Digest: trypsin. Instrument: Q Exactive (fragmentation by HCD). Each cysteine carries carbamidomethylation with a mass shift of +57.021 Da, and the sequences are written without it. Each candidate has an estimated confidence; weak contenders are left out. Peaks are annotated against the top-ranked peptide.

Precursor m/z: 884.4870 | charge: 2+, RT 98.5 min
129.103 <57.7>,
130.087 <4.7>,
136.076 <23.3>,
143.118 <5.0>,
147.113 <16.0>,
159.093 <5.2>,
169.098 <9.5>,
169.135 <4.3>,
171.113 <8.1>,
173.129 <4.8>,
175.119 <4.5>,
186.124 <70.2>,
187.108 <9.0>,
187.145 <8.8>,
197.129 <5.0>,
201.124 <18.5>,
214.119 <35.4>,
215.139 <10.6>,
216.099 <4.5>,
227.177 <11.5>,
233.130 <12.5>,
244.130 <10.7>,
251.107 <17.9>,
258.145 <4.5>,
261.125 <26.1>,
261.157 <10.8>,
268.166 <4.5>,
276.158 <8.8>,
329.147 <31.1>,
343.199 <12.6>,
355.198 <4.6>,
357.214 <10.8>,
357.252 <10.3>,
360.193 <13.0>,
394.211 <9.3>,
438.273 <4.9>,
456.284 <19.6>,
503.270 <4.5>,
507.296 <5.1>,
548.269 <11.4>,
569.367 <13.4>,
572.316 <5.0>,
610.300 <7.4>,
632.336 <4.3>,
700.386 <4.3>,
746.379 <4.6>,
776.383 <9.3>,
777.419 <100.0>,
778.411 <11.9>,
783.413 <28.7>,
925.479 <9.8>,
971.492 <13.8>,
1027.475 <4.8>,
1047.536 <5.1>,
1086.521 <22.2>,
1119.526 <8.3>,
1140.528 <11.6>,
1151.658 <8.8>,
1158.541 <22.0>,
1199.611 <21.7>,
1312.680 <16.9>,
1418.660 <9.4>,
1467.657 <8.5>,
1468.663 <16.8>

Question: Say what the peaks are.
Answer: 175.119 [y1]; 187.145 [a2]; 197.129 [b2-H2O]; 215.139 [b2]; 244.130 [int(TAA)]; 268.166 [b3-H2O]; 343.199 [int(TAAV)]; 357.214 [b4]; 438.273 [b5-H2O]; 456.284 [b5]; 569.367 [b6]; 572.316 [y6]; 777.419 [y16^2]; 783.413 [y8]; 971.492 [y10]; 1086.521 [y11]; 1199.611 [y12]; 1312.680 [y13]

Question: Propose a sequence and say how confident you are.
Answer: ITAAVILDSTPNPGSVGR
Reliability: confident

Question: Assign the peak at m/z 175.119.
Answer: At m/z 175.119: y1, corresponding to the last residue (R), charge 1+.